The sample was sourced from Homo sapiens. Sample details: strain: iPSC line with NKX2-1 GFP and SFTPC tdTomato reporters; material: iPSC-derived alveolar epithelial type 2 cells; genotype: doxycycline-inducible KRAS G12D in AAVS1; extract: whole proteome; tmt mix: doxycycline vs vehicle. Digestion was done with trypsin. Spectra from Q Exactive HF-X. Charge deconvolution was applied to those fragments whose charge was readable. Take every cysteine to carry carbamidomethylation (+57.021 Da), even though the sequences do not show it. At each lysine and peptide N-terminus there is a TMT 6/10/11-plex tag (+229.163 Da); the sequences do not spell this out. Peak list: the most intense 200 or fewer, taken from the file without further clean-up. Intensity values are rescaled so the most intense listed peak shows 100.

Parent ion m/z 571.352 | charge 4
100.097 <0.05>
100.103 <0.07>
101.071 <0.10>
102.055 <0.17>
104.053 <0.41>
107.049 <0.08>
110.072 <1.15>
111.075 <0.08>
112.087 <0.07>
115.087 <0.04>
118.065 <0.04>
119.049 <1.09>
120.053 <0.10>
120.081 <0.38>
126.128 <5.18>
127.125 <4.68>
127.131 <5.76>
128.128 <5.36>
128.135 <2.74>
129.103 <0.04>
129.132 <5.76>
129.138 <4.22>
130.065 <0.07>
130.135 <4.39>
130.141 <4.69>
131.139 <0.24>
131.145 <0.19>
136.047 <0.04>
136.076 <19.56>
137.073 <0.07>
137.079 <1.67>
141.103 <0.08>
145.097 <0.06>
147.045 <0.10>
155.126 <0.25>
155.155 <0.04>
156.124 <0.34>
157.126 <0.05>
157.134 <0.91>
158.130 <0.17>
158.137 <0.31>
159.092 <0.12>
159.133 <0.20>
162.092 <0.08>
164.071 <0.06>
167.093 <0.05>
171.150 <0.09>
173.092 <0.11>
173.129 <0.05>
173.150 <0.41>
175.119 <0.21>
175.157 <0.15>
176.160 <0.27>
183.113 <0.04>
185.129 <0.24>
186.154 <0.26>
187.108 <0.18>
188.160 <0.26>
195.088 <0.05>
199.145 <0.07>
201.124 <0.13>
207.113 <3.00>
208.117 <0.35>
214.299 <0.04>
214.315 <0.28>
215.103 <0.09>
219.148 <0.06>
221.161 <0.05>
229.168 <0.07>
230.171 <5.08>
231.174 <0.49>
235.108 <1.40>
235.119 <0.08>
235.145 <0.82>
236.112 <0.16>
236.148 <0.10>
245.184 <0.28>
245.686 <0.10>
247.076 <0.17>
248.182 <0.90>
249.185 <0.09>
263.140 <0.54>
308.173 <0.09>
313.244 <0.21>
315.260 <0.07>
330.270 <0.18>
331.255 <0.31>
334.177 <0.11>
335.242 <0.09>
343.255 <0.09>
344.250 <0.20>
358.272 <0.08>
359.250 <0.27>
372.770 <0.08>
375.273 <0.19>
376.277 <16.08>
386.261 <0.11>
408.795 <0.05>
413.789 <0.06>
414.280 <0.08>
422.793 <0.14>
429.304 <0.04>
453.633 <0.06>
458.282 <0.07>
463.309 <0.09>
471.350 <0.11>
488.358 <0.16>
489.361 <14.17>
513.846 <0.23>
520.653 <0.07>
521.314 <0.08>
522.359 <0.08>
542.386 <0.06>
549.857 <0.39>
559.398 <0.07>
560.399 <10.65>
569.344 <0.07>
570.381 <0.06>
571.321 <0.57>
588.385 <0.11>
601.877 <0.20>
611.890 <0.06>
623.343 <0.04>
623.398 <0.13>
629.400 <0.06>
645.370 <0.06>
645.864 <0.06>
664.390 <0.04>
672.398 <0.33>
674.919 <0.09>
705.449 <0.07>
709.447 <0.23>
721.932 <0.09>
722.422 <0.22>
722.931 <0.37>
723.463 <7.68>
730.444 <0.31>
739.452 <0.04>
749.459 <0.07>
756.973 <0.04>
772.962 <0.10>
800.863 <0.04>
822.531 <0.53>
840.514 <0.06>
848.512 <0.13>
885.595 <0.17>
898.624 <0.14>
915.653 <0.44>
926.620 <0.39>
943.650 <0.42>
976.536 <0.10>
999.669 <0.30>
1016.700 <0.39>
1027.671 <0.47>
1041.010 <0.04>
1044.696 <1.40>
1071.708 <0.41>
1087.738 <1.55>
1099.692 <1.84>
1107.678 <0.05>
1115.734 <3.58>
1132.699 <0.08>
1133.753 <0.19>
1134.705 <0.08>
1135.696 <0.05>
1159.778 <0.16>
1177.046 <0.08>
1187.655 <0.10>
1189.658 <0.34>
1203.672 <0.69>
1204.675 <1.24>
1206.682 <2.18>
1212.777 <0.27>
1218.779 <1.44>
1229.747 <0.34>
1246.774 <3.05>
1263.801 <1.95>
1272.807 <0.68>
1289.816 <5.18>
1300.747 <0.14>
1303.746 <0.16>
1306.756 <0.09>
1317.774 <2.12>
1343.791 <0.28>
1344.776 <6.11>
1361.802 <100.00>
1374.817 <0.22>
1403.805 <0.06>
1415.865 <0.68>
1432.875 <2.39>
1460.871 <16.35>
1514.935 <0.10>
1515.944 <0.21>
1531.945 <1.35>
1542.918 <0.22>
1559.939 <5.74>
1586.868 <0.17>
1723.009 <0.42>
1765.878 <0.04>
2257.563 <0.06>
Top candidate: RKTVTAMDVVYALK, 99%
Mods: only the fixed ones
Chemical formula: C95[13C]12H183N22[15N]3O26S
Backbone bonds with an ion: 11 of 13
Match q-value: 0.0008
Protein match: Histone H4 (H4C1, P62805)
Species: Homo sapiens
Neutral mass: 2281.379 Da
What each peak is: 104.053 is imm(M), 112.087 is imm(R-NH3), 126.128 is reporter ion, 127.125 is reporter ion, 127.131 is reporter ion, 128.128 is reporter ion, 128.135 is reporter ion, 129.132 is reporter ion, 129.138 is reporter ion, 130.135 is reporter ion, 130.141 is reporter ion, 131.139 is reporter ion, 131.145 is reporter ion, 136.076 is imm(Y), 137.079 is imm(Y) iso1, 145.097 is internal-TA-CO, 157.134 is internal-AL-CO, 171.150 is internal-VV-CO, 173.092 is internal-TA, 173.129 is internal-TV-CO, 183.113 is internal-TV-H2O, 185.129 is internal-AL, 187.108 is internal-DV-CO, 199.145 is internal-VV, 201.124 is internal-TV, 207.113 is internal-YA-CO, 208.117 is internal-YA-CO iso1, 215.103 is internal-DV, 230.171 is tag ion, 231.174 is tag ion iso1, 235.108 is internal-YA, 235.145 is internal-VY-CO, 236.112 is internal-YA iso1, 236.148 is internal-VY-CO iso1, 245.184 is y2(2+), 245.686 is y2(2+) iso1, 247.076 is internal-MD, 263.140 is internal-VY, 334.177 is internal-VYA, 359.250 is y1-NH3, 376.277 is y1, 413.789 is b3-H2O(2+), 414.280 is b3-NH3(2+), 422.793 is b3(2+), 471.350 is y2-H2O, 489.361 is y2, 513.846 is b5-H2O(2+), 520.653 is b10(3+), 542.386 is y3-H2O, 549.857 is b6-NH3(2+), 560.399 is y3, 672.398 is b8-H2O(2+), 705.449 is y4-H2O, 721.932 is b9-H2O(2+), 722.422 is b9-NH3(2+), 722.931 is b9-NH3(2+) iso1, 723.463 is y4, 822.531 is y5, 915.653 is a4, 926.620 is b4-NH3, 943.650 is b4, 1016.700 is a5, 1027.671 is b5-NH3, 1044.696 is b5, 1087.738 is a6, 1115.734 is b6, 1218.779 is a7, 1229.747 is b7-NH3, 1246.774 is b7, 1343.791 is b8-H2O, 1344.776 is b8-NH3, 1361.802 is b8, 1432.875 is a9, 1460.871 is b9, 1531.945 is a10, 1542.918 is b10-NH3, 1559.939 is b10, 1723.009 is b11